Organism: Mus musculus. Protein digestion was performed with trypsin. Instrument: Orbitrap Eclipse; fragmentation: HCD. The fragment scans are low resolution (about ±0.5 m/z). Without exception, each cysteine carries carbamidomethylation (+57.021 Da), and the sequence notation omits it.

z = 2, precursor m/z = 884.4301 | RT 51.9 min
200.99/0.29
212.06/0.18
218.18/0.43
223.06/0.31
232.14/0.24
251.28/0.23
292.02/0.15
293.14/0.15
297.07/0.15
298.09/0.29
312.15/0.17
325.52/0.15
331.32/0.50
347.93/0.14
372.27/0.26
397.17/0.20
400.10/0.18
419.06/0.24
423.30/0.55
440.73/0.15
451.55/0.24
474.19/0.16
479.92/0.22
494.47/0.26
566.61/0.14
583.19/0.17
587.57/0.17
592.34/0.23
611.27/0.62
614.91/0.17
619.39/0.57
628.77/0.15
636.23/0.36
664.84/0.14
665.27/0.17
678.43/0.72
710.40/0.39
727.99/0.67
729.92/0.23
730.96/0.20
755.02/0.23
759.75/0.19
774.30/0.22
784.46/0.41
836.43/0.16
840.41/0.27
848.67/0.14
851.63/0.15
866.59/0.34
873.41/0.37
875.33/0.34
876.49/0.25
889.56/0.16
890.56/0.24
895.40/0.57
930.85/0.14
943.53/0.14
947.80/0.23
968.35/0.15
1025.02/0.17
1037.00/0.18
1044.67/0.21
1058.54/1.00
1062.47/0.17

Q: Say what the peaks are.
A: y2+ 218.18, y3+ 331.32, y4+ 494.47, y6+ 678.43, y8+ 895.40, y9+ 1058.54, y12++ 727.99, y13++ 784.46, b2+ 200.99, b5+ 611.27, b6+ 710.40, b7+ 873.41, a4+ 423.30, precursor-H2O++ 875.33

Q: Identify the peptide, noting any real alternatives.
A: {"SLLHCVYGCPSYIAK": 0.99}

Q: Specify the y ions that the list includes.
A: y2, y3, y4, y6, y8, y9, y12 and y13.

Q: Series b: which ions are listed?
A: b2, b5, b6 and b7.